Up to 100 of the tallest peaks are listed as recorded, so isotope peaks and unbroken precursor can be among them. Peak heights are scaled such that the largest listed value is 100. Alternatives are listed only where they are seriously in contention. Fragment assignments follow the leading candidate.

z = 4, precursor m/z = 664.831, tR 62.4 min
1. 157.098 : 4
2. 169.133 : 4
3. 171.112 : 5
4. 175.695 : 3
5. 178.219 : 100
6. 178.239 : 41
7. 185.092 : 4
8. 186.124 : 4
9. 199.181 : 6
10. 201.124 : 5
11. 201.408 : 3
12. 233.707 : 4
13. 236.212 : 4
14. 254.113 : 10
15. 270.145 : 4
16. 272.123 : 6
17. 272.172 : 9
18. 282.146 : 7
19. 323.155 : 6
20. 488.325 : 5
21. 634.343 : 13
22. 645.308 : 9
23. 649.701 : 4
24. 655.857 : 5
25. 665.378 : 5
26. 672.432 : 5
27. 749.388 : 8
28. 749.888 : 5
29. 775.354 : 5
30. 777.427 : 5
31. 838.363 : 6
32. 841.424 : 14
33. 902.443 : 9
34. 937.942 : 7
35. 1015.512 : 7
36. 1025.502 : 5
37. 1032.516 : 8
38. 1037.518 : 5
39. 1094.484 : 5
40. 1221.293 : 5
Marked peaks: 272.17: y2+ +PR, 645.31: y5+ +PM(+15.99)E, 323.16: y5++, 841.42: y7+ +PV, 749.39: y13++, 185.09: b2+ +SP, 272.12: b3+ +S, 777.43: y7-CH4SO+, 254.11: b3-H2O+, 157.10: a2+, 749.89: y13++ isotope
Candidate sequences:
- SPSLPTTVSSSDPHLTHAPVPM(+15.99)EPR (confidence 0.90)
Modified residues: oxidation on M22 | Molecular formula: C114H182N32O39S | Calculated mass: 2655.2963 Da | Share of listed intensity explained: 22% | Precursor neutral mass: 2655.295 Da

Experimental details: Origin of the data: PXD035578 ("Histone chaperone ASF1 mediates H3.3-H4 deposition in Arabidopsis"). The material is from Arabidopsis thaliana. Conditions of this sample: strain: Col-0; method: IP-MS, 140 min gradient, Orbitrap. Digested with trypsin. Fragmented using HCD.